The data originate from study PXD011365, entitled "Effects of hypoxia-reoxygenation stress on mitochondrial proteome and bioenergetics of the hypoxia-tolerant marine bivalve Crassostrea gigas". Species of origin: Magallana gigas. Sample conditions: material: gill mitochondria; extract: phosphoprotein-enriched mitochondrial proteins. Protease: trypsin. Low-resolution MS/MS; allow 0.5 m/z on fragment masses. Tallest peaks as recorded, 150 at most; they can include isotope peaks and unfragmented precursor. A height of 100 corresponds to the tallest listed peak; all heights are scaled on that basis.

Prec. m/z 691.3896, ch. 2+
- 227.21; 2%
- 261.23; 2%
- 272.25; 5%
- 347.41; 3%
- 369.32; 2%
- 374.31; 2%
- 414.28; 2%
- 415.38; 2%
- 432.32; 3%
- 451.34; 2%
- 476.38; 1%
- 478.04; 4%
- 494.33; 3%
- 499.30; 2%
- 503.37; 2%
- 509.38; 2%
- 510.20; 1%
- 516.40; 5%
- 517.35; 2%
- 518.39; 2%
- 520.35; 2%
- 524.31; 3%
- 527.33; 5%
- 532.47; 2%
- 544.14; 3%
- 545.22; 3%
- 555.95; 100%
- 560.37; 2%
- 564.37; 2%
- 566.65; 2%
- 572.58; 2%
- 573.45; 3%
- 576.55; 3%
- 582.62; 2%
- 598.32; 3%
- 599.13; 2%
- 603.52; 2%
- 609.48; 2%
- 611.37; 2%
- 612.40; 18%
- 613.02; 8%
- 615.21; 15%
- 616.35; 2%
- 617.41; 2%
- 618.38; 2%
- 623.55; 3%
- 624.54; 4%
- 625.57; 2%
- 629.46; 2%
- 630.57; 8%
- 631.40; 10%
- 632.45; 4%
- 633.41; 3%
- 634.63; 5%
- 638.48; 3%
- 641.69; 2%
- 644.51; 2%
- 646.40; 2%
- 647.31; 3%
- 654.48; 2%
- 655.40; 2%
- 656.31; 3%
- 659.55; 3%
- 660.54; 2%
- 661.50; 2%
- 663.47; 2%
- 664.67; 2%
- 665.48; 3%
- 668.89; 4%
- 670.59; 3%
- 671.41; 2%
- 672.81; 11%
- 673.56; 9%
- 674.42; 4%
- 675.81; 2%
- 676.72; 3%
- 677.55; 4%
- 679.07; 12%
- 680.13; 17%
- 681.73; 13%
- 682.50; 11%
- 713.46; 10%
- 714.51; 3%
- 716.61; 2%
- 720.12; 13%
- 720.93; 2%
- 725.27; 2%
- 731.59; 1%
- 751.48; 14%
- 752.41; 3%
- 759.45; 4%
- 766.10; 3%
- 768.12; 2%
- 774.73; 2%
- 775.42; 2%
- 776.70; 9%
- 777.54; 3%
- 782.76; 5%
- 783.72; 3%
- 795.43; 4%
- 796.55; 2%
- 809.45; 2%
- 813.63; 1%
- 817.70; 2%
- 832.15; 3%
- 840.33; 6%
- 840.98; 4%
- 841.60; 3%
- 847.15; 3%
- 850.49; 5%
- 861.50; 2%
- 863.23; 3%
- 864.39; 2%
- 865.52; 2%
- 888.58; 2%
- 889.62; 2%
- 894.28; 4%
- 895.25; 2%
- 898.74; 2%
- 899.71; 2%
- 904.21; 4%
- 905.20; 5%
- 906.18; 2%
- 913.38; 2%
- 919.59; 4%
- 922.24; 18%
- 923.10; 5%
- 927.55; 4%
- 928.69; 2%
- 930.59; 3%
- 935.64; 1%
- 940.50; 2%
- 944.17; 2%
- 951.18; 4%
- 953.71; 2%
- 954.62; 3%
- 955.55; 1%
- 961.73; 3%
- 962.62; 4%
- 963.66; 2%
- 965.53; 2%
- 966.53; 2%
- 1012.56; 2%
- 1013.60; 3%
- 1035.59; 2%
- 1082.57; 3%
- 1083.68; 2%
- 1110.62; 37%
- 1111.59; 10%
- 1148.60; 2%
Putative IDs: {"SALPYVGSIFLSK": "99%"}
Modified residues: none; Elemental formula: C66H104N14O18; Monoisotopic mass: 1380.7653 Da; Backbone bonds with an ion: 7 of 12; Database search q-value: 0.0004; Measured neutral mass: 1380.765 Da; Stretches of unproven order: S1-A2, G7-I9, L11-K13
Marked peaks:
347.41 y3
494.33 y4
751.48 y7
850.49 y8
1013.60 y9
1110.62 y10
555.95 y10 2+
612.40 y11 2+
272.25 b3
369.32 b4
631.40 b6
888.58 b9
632.45 b6 iso1
752.41 y7 iso1
889.62 b9 iso1
1111.59 y10 iso1